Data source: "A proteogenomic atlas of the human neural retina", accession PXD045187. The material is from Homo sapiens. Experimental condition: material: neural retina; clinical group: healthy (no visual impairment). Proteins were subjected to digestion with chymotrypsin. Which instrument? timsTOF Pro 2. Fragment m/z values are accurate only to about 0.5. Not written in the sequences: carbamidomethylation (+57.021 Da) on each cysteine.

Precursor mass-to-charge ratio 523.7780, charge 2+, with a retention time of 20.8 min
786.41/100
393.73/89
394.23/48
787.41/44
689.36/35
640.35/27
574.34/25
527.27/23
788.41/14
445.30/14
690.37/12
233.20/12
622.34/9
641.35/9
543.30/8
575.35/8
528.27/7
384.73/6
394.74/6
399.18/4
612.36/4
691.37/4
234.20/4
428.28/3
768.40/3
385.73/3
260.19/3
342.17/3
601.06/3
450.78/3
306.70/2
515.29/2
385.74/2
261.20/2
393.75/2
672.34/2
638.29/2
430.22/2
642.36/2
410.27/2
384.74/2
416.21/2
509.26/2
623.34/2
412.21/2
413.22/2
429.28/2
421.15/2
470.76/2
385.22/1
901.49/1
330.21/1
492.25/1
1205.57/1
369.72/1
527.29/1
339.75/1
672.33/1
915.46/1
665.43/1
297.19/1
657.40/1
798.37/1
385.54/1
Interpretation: FLPDEGKLQ
Posterior probability: 0.99
Formula: C48H75N11O15
Precursor mass error: -2.8 ppm
Bond coverage: 5 of 8
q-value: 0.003
Precursor neutral mass: 1045.541 Da
Residues whose order the peaks leave open: F1-L2, G6-K7, L8-Q9
Interpreted peaks: a2 (233.20); y2 (260.19); b2 (261.20); y7-H2O 2+ (384.73); y7 2+ (393.73); y4-NH3 (428.28); y4 (445.30); y5 (574.34); y5 isotope (575.35); y6 (689.36); y6 isotope (690.37); y7-H2O (768.40); y7 (786.41)